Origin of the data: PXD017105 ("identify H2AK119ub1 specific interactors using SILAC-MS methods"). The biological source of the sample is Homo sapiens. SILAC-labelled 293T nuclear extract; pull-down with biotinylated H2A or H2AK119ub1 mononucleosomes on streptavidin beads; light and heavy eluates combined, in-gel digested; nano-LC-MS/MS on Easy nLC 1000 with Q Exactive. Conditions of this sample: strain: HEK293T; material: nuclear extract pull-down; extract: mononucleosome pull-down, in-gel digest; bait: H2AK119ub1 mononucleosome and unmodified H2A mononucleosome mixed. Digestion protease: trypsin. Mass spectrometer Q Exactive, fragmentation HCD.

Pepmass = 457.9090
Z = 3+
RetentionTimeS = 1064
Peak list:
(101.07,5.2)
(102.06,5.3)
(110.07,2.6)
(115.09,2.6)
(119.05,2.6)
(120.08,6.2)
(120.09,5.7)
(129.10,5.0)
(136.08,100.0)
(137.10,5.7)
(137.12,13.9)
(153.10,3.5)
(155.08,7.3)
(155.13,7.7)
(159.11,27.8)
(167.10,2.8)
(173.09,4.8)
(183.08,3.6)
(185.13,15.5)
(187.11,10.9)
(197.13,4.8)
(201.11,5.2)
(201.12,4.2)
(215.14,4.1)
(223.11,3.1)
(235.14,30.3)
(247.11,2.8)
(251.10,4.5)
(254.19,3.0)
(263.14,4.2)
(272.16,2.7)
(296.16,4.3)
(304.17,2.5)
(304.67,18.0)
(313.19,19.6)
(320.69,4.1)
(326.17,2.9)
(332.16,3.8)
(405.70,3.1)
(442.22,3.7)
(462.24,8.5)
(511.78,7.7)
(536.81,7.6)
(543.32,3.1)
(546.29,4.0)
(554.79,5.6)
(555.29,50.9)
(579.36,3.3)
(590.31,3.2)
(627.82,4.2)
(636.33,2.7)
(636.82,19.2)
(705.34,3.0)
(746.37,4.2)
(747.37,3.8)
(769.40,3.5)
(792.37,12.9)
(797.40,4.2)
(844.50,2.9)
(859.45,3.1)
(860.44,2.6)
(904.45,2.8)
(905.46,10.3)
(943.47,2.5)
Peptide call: VYSVLSDR[Label:13C(6)15N(4)]EQR[Label:13C(6)15N(4)] - very strong, 99%
Elemental formula: C45[13C]12H94N10[15N]8O20; Calculated mass: 1370.7057 Da; Mass error: -0.4 ppm; Bond coverage: 9 of 10; Species: Homo sapiens
Annotation: 136.08 (Y immonium) | 555.29 (y_9++) | 235.14 (a_2) | 159.11 (internal SV-CO) | 313.19 (y_2) | 636.82 (y_10++) | 304.67 (y_4++) | 185.13 (y_1) | 187.11 (internal SV) | 462.24 (y_7++) | 511.78 (y_8++) | 102.06 (E immonium) | 101.07 (Q immonium) | 251.10 (internal YS) | 296.16 (y_2-NH3) | 201.12 (internal LS) | 627.82 (y_10-H2O++) | 263.14 (b_2) | 746.37 (b_7-H2O) | 546.29 (y_9-H2O++) | 332.16 (b_3-H2O) | 442.22 (y_3) | 405.70 (y_6++) | 223.11 (internal YS-CO)